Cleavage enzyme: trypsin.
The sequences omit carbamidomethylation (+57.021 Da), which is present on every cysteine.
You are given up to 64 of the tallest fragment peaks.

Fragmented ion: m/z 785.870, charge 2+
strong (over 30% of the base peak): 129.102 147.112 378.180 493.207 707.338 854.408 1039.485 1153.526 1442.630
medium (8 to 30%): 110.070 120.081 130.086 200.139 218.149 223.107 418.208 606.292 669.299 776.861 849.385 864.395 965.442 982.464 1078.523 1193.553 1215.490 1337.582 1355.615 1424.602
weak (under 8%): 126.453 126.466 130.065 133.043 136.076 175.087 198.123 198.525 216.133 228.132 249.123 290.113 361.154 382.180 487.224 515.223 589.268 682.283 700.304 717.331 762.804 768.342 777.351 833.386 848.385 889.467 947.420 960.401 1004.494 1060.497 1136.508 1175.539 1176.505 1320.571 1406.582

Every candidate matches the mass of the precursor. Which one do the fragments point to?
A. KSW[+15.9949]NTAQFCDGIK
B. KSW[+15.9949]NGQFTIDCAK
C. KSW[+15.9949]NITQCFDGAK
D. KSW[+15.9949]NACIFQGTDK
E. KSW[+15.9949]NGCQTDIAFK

B - KSW[+15.9949]NGQFTIDCAK.

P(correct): 90%
Ions assigned: Imm-F 120.081 | y1-H2O 129.102 | y1-NH3 130.086 | Imm-C(cam) 133.043 | y1 147.112 | b2-H2O 198.123 | y2-H2O 200.139 | b2 216.133 | y2 218.149 | int(FT) 249.123 | int(SW[+15.9949]) 290.113 | y3-NH3 361.154 | y3 378.180 | b3 418.208 | y4 493.207 | b4-NH3 515.223 | b5 589.268 | y5 606.292 | y11-H2O++ 669.299 | b6-NH3 700.304 | y6 707.338 | b6 717.331 | precursor-H2O++ 776.861 | precursor-NH3++ 777.351 | y7 854.408 | b7 864.395 | b8 965.442 | y8 982.464 | y9 1039.485 | b9 1078.523 | y10-NH3 1136.508 | y10 1153.526 | b10-H2O 1175.539 | b10 1193.553 | y11-H2O 1337.582 | y11 1355.615 | y12 1442.630